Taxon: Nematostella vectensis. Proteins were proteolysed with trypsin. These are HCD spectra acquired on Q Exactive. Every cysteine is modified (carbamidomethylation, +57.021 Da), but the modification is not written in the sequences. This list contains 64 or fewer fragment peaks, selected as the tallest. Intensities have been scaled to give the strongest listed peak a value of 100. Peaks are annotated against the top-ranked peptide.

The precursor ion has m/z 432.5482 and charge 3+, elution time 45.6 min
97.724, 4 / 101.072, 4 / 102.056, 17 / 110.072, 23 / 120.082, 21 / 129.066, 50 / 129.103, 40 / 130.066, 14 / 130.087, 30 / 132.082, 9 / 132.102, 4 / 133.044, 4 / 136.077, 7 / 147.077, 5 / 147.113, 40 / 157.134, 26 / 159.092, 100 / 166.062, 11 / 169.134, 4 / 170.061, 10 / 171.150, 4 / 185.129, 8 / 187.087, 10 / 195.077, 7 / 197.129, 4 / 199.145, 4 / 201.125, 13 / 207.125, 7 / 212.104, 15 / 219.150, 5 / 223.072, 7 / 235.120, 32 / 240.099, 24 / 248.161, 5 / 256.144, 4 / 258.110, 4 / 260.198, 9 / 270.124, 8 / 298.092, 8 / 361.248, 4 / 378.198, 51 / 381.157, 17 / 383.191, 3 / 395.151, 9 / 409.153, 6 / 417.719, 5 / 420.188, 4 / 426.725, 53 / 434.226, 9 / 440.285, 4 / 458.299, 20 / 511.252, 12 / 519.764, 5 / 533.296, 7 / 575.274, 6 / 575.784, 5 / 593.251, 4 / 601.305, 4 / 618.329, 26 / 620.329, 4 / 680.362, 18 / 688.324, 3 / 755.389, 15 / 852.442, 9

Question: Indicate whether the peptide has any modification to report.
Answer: Modifications to report: none.

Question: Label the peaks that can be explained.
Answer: 147.113 -> y1, 260.198 -> y2, 361.248 -> y3, 458.299 -> y4, 618.329 -> y5, 755.389 -> y6, 378.198 -> y6++, 852.442 -> y7, 426.725 -> y7++, 519.764 -> y8++, 258.110 -> b2, 129.103 -> y1-H2O, 130.087 -> y1-NH3, 440.285 -> y4-H2O, 601.305 -> y5-NH3, 417.719 -> y7-H2O++, 511.252 -> y8-NH3++, 240.099 -> b2-H2O, 102.056 -> a1, 207.125 -> PH-CO internal, 235.120 -> PH internal, 395.151 -> PHC internal, 593.251 -> PHCPT internal, 101.072 -> Imm-Q, 110.072 -> Imm-H, 133.044 -> Imm-C(cam), 159.092 -> Imm-W

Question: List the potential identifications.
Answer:
  EQWPHCPTIK (99%)

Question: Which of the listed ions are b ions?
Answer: b2.

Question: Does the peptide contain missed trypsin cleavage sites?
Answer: The peptide contains none.